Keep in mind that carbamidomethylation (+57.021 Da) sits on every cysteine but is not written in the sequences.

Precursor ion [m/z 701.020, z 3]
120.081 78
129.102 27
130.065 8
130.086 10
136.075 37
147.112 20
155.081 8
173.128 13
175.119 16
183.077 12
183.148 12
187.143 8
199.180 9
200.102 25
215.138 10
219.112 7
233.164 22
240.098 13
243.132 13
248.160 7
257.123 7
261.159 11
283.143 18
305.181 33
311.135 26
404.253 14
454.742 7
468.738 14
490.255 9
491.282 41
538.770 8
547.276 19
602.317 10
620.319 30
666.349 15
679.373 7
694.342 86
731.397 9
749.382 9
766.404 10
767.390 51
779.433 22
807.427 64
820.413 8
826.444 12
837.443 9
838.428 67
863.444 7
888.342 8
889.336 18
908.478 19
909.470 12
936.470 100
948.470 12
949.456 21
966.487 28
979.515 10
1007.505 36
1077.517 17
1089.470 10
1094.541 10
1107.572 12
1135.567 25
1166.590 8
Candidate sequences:
1) RWFGFLEAQQAFQ[Deamidated]SVGTK (99%)
Molecular formula: C98H141N25O27
Calculated mass: 2100.0429 Da
Intensity explained: 78%
From protein: Bifunctional glutamate/proline--tRNA ligase (EPRS1, P07814)
Protein's organism: Homo sapiens
Measured neutral mass: 2100.038 Da
Order not fixed by the main ion series: R1-F3
Matched peaks: [(120.081, "Imm-F"), (129.102, "y1-H2O"), (130.086, "y1-NH3"), (147.112, "y1"), (200.102, "int(AQ)"), (215.138, "int(LE-CO)"), (219.112, "int(AF)"), (233.164, "int(FL-CO)"), (243.132, "int(LE)"), (248.160, "y2"), (257.123, "int(QQ)"), (261.159, "int(FL)"), (305.181, "y3"), (404.253, "y4"), (468.738, "b7(2+)"), (490.255, "b3"), (491.282, "y5"), (538.770, "y10-H2O(2+)"), (547.276, "b4"), (602.317, "y6-H2O"), (620.319, "y6"), (666.349, "a5"), (694.342, "b5"), (749.382, "y7-H2O"), (767.390, "y7"), (779.433, "a6"), (807.427, "b6"), (820.413, "y8-H2O"), (838.428, "y8"), (908.478, "a7"), (936.470, "b7"), (948.470, "y9-H2O"), (949.456, "y9-NH3"), (966.487, "y9"), (979.515, "a8"), (1007.505, "b8"), (1077.517, "y10-NH3"), (1094.541, "y10"), (1107.572, "a9"), (1135.567, "b9")]

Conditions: The biological material was derived from Homo sapiens. Sample conditions: run type: fraction series; strain: HEK293; material: cells; dose: 1 mg peptide; fraction: 06. enzyme=trypsin. Fragmented using HCD.